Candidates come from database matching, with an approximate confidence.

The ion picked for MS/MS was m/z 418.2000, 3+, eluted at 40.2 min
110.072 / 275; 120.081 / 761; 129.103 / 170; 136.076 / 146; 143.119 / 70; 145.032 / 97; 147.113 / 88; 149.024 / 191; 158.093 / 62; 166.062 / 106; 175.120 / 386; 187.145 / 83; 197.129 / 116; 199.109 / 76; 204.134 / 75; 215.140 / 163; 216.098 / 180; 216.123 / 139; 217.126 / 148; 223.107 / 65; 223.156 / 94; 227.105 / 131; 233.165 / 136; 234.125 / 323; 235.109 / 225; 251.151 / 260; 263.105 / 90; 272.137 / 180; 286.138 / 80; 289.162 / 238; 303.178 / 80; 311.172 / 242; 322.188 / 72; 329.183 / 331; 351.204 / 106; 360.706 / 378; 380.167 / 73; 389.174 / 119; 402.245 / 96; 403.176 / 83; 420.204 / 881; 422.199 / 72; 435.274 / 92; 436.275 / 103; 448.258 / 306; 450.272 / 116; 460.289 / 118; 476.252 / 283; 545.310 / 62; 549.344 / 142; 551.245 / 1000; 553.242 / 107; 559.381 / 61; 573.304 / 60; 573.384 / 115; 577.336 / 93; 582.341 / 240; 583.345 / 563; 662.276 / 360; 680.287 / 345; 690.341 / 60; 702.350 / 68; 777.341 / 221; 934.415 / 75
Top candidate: LTNFPEMMNR (0.99)
Error: +3.3 ppm | Share of listed intensity explained: 55% | Source protein: COP9 signalosome complex subunit 2 (COPS2, P61201) | Organism: Homo sapiens | Neutral mass: 1251.578 Da | Residues the ladder does not order: L1-T2
Labelled peaks: y1 175.12 | y2 289.16 | y3 420.20 | y4 551.25 | y5 680.29 | y6 777.34 | y6++ 389.17 | b2 215.14 | b3 329.18 | b4 476.25 | b5 573.30 | b6 702.35 | y1-NH3 158.09 | y2-NH3 272.14 | y3-NH3 403.18 | y5-H2O 662.28 | y6-H2O++ 380.17 | b2-H2O 197.13 | b3-H2O 311.17 | a2 187.15 | a4 448.26 | a5 545.31 | internal-PE-CO 199.11 | internal-TN 216.10 | internal-PE 227.11 | imm(F) 120.08

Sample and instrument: The material is from Homo sapiens. The protein sample was treated with trypsin for digestion. The data were collected using HCD fragmentation.